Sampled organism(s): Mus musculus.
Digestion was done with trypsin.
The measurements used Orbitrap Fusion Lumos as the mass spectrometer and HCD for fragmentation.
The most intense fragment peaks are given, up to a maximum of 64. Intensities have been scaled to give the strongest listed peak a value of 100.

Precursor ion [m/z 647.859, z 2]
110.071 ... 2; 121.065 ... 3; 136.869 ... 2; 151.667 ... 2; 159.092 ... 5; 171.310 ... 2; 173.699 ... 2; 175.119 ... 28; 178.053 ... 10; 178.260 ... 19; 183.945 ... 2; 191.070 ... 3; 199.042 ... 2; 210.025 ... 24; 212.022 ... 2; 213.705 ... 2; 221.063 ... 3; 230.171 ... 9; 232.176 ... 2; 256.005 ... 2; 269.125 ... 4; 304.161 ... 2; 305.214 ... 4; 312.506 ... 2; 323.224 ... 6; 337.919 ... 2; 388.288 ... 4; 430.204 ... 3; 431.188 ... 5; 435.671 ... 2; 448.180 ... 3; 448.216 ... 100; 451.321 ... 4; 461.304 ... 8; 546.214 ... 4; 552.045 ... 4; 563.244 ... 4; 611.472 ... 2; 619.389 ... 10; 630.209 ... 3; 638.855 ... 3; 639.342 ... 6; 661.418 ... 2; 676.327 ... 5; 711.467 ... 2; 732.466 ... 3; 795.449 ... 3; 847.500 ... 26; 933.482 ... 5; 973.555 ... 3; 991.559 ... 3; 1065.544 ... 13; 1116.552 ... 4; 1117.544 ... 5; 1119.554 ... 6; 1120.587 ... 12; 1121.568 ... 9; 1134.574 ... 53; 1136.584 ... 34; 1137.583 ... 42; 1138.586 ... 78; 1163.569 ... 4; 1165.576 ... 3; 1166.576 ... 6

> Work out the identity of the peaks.
175.12: y1 +R
304.16: y2 +E
448.22: y4 +GS
563.24: y5 +D
676.33: y6 +I
619.39: b2 +WK[TMTpro]
847.50: b4 +ID
991.56: b6 +GS
1120.59: b7 +E
430.20: y4-H2O
431.19: y4-NH3
546.21: y5-NH3
638.86: prec-H2O++
639.34: prec-NH3++
661.42: int. K[TMTpro]ID
159.09: imm. W
305.21: intact tag

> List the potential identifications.
1. WK[TMTpro]IDGSER (95%)

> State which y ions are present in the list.
y1, y2, y4, y5 and y6.